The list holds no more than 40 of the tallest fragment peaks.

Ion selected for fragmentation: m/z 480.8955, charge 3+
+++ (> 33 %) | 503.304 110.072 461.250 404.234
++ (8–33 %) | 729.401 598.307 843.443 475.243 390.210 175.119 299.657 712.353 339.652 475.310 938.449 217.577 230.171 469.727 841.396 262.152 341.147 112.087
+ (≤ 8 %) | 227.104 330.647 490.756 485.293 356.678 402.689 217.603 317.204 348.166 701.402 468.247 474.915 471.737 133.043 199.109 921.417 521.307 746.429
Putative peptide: [TMT6plex]-GPHC[Carbamidomethyl]EQAC[Carbamidomethyl]PR
Posterior probability: 0.90
Modifications: a TMT 6/10/11-plex tag on the N-terminus, carbamidomethylation on C4 and carbamidomethylation on C8; Formula: C55[13C]4H94N19[15N]O18S2; Bonds covered: 3 of 9; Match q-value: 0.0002; Neutral mass: 1439.665 Da
Matched peaks:
| m/z | ion |
|---|---|
| 110.07 | imm H |
| 175.12 | y1 |
| 938.45 | b6 |
| 230.17 | intact tag |
| 469.73 | b6++ |
| 112.09 | imm R-NH3 |
| 133.04 | imm C(cam) |
| 921.42 | b6-NH3 |
| 521.31 | b3 |
Probably mixed in: [TMT6plex]-SSVPENHAQSR (3+, m/z 480.92): y2 262.15, y3 390.21, b2 404.23, y4 461.25, b3 503.30, y5 598.31, y6 712.35, b5 729.40, y7 841.40, b6 843.44

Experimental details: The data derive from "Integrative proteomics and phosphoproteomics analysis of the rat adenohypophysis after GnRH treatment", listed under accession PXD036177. organism=Rattus norvegicus. Experimental condition: material: adenohypophysis; multiplexed conditions: negative control and GnRH (gonadorelin) treated. Digestion of the proteins employed trypsin. Fragment spectra were generated by HCD and measured on Q Exactive HF.